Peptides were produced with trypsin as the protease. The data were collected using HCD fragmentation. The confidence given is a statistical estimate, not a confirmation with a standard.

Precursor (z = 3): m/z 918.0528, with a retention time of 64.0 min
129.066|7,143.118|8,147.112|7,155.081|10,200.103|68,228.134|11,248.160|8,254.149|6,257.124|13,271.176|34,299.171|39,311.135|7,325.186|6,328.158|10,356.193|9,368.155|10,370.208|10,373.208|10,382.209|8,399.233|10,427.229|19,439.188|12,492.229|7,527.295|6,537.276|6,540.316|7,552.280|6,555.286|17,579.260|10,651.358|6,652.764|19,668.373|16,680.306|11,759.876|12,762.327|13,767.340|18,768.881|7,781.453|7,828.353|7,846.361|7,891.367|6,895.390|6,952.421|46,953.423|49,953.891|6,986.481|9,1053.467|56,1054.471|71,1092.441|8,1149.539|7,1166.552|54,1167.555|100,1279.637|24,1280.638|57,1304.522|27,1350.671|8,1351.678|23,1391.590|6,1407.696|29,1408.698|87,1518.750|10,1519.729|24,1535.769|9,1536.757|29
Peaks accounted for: y1 147.112, y12(2+) 652.764, y7 762.327, b7-H2O 828.353, b7 846.361, y8 891.367, y18(2+) 953.891, y10 1092.441, y12 1304.522
First choice: VDLC[Carbamidomethyl]QETPSTETSPDSNEGGDEEQK (confidence 0.90)
Elemental formula: C108H170N30O52S
Mass error: +2.3 ppm
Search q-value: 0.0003
Neutral mass: 2751.137 Da